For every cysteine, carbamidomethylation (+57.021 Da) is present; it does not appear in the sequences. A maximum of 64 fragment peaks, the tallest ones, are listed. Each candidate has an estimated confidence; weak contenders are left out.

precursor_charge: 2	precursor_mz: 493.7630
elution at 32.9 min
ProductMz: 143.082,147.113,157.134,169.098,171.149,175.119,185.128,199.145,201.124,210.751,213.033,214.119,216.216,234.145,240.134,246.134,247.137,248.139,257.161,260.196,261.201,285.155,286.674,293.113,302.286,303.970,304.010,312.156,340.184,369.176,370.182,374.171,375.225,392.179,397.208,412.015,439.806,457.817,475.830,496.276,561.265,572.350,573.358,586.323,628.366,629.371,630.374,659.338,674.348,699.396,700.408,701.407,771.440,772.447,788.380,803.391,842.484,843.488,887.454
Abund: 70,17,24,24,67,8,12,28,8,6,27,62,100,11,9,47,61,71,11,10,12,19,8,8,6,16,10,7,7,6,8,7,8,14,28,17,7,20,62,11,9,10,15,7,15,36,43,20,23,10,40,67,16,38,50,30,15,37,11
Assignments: {"147.11": "y1 +K", "234.15": "y2 +S", "397.21": "y3 +Y", "496.28": "y4 +V", "659.34": "y5 +Y", "788.38": "y6 +E", "887.45": "y7 +V", "199.15": "b2 +VV", "171.15": "a2"}
Sequence: VVEYVYSK (0.99)
Mods: none; Molecular formula: C47H71N9O14; Calculated mass: 985.5120 Da; Precursor mass error: -0.6 ppm; Explained intensity: 17%; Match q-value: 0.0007
Probable co-eluting peptide: AAAAAGPVDIK (2+, m/z 492.28): b2 143.08, b3 214.12, y2 260.20, b4 285.16, y3 375.23, y6 628.37

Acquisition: The sample was obtained from Danio rerio. Experimental condition: material: photoreceptor outer segments (retina); genotype: wild type sibling; time: adult, 5 months; extract: sucrose gradient enriched outer segments. Cleavage enzyme: trypsin. Setup: Q Exactive HF, HCD.